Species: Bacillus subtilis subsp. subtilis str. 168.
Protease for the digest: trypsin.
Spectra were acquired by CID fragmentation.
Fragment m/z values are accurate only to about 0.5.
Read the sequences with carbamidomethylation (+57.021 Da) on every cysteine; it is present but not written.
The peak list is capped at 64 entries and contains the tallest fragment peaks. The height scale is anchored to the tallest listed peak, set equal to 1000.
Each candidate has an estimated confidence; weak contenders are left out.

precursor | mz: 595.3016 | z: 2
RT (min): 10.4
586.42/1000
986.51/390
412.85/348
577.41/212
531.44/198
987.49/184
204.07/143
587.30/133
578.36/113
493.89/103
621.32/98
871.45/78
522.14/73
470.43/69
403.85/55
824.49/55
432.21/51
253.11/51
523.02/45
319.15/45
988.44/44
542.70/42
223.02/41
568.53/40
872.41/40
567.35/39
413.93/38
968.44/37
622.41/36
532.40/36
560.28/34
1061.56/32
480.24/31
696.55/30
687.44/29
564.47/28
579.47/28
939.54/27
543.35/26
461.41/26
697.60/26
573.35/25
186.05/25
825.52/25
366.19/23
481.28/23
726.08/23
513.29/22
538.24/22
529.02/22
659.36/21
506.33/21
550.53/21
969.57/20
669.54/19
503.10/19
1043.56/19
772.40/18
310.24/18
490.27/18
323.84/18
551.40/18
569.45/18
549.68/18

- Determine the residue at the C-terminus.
  K, that is, lysine.

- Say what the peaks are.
  m/z 204.07: y2
m/z 319.15: y3
m/z 531.44: y5
m/z 687.44: y6
m/z 824.49: y7
m/z 412.85: y7^2+
m/z 939.54: y8
m/z 366.19: b3
m/z 659.36: b5
m/z 772.40: b6
m/z 871.45: b7
m/z 986.51: b8
m/z 493.89: b8^2+
m/z 1043.56: b9
m/z 186.05: y2-18
m/z 513.29: y5-18
m/z 968.44: b8-18
m/z 223.02: a2
m/z 586.42: precursor-18^2+
m/z 532.40: y5 iso1
m/z 825.52: y7 iso1
m/z 872.41: b7 iso1
m/z 987.49: b8 iso1

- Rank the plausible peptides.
  SYDHRIVDGK
P(correct): 99%

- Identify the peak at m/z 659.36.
  mz=659.36; ion=b5; description=the first 5 residues (SYDHR), charge 1+

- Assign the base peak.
  At m/z 586.42: precursor-18^2+, corresponding to the whole peptide after loss of water.